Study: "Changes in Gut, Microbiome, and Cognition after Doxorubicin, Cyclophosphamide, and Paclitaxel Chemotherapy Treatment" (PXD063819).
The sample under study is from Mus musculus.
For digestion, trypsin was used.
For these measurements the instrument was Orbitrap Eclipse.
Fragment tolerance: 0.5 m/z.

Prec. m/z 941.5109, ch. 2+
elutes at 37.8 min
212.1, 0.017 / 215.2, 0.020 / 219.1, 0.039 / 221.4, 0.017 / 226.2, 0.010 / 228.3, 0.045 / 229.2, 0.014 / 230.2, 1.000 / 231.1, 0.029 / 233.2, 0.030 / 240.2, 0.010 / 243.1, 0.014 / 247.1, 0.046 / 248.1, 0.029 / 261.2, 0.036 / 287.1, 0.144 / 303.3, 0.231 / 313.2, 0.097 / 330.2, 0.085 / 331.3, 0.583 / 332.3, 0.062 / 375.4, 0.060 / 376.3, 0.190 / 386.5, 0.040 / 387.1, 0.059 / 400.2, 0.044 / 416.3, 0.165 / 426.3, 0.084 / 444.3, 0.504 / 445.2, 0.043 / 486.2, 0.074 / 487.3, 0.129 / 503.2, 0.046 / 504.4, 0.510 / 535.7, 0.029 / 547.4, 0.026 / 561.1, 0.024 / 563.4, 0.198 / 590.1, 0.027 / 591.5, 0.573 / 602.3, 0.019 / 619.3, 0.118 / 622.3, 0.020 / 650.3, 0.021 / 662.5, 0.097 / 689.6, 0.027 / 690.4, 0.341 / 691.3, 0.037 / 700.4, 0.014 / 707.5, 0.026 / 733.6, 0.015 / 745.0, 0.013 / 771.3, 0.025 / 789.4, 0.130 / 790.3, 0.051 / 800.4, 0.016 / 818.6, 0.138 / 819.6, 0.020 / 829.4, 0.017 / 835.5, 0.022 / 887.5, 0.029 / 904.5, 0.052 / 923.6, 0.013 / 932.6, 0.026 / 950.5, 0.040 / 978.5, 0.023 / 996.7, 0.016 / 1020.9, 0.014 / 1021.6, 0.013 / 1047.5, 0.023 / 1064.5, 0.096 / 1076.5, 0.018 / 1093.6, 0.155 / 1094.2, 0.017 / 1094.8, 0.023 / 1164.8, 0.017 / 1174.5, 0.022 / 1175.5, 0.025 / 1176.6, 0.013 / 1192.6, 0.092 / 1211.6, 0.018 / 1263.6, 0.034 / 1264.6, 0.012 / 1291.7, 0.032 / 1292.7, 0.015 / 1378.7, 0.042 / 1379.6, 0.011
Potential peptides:
1. (+229.16)-TLFVQC(+57.02)DVADQK(+229.16) [very strong]
Mass error: +0.0 ppm
Intensity explained: 65%
Bond coverage: 10 of 11
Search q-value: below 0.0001
Protein: 15-hydroxyprostaglandin dehydrogenase [NAD(+)] (Hpgd, Q8VCC1)
Position in protein: 58-69
Taxon: Mus musculus
Ion assignments: y1 = 376.3; y2 = 504.4; y3 = 619.3; y4 = 690.4; y5 = 789.4; y6 = 904.5; y7 = 1064.5; y9 = 1291.7; b1 = 331.3; b2 = 444.3; b3 = 591.5; b5 = 818.6; b6 = 978.5; b7 = 1093.6; b9 = 1263.6; b10 = 1378.7; y2-NH3 = 487.3; y6-NH3 = 887.5; y7-NH3 = 1047.5; b2-H2O = 426.3; a1 = 303.3; a2 = 416.3; a3 = 563.4; a4 = 662.5; a6 = 950.5; y8 or b8 = 1192.6; precursor-H2O^2 = 932.6; b2 13C = 445.2; y4 13C = 691.3; y5 13C = 790.3; b5 13C = 819.6; b9 13C = 1264.6; y9 13C = 1292.7; b10 13C = 1379.6